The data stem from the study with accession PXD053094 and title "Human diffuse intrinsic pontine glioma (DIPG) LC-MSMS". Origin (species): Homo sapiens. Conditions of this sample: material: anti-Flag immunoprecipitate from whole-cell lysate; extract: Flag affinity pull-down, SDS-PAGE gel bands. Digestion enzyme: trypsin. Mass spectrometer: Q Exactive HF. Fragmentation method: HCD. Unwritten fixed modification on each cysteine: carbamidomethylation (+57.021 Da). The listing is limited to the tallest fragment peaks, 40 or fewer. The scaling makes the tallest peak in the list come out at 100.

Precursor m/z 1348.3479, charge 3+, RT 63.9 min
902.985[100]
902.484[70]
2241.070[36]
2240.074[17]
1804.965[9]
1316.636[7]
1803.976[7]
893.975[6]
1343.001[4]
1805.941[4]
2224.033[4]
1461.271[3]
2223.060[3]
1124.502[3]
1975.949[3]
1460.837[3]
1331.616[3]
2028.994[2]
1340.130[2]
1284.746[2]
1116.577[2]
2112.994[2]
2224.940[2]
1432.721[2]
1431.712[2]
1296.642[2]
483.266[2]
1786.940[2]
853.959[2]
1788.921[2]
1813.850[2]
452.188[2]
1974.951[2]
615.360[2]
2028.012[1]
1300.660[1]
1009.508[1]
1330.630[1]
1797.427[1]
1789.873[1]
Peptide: GAHGEGNSVSLDFQNSLVSKPDPPPSQNKPATFRPPNR
Assignment confidence: 60%
Lower-ranked matches: something else, 40%
Neutral mass: 4042.022 Da
Assigned peaks: b5 at 452.188 | y4 at 483.266 | y15++ at 853.959 | y16-NH3++ at 893.975 | y16++ at 902.484 | y16++ iso1 at 902.985 | b12 at 1124.502 | y16-NH3 at 1786.940 | y16 at 1803.976 | y16 iso1 at 1804.965 | b20 at 2028.012 | b22-NH3 at 2223.060 | b22 at 2240.074 | b22 iso1 at 2241.070